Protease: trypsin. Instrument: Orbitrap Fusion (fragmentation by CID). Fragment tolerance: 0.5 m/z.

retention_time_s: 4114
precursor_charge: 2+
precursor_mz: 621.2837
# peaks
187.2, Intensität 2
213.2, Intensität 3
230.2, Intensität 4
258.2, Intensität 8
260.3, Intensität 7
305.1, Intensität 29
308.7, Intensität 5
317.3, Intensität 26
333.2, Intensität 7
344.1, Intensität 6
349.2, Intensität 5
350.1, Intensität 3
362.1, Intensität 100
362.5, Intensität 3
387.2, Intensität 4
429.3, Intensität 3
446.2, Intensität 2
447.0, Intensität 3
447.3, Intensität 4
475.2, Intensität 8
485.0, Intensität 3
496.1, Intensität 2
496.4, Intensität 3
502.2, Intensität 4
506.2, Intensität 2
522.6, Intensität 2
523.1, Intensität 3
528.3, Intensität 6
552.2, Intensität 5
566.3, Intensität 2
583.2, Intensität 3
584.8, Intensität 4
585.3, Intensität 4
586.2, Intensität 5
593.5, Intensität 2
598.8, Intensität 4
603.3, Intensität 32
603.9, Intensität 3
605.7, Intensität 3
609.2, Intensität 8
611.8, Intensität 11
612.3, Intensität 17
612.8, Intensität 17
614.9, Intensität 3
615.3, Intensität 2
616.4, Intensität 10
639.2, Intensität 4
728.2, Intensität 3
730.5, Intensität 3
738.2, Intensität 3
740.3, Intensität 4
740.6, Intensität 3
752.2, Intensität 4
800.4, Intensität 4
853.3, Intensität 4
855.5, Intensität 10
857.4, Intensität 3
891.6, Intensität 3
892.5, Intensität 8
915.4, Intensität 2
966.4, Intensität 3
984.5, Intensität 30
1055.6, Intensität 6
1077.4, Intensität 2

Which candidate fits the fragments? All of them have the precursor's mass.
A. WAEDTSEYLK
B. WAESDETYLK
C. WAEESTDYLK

A; WAEDTSEYLK.

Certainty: high
Assignments:
- y2, 260.3
- y7, 855.5
- y8, 984.5
- y9, 1055.6
- y9++, 528.3
- b2, 258.2
- b3, 387.2
- b4, 502.2
- b5, 603.3
- y6-H2O++, 362.1
- b5-H2O, 585.3
- b9-H2O, 1077.4
- a2, 230.2
- precursor-H2O++, 612.3